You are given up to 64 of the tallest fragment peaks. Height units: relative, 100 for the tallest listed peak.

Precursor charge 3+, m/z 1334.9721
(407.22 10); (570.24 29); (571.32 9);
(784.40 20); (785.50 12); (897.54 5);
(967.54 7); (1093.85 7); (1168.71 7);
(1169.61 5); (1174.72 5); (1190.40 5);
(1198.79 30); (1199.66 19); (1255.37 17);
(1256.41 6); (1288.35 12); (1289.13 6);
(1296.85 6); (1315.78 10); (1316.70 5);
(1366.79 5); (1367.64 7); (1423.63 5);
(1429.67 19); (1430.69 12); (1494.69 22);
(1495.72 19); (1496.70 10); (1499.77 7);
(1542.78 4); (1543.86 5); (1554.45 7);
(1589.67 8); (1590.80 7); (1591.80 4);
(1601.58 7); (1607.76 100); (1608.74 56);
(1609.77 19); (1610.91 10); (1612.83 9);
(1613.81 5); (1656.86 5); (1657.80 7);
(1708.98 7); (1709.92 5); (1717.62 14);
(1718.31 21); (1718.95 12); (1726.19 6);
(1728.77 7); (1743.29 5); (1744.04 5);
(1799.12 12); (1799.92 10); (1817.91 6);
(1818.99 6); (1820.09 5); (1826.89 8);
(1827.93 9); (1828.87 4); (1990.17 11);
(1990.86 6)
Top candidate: IAPIFFNTM(+15.99)EDAGALPIEVDVSNLNM(+15.99)GDVIDVYPYK 90%
Monoisotopic mass: 4001.9319 Da | Share of listed intensity explained: 61% | Backbone bonds with an ion: 15 of 35 | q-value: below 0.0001
Annotation: 1607.76 = b15, 1608.74 = b15 isotope, 1198.79 = y21^2+, 570.24 = y4, 1494.69 = b14, 784.40 = y6, 1429.67 = y12, 1495.72 = b14 isotope, 1255.37 = y22^2+, 1717.62 = b32^2+, 1799.12 = b33^2+, 785.50 = y6 isotope, 1430.69 = y12 isotope, 407.22 = y3, 1315.78 = y11, 571.32 = y4 isotope, 1589.67 = b15-H2O, 1657.80 = y30^2+, 1168.71 = y10, 1817.91 = b17, 1818.99 = b17 isotope, 1169.61 = y10 isotope, 1366.79 = b12, 897.54 = y7, 1423.63 = b13, 1656.86 = y14, 1316.70 = y11 isotope, 1542.78 = y13

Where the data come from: Digest: trypsin. Data were collected on LTQ Orbitrap Velos. Fragment m/z values are accurate only to about 0.5.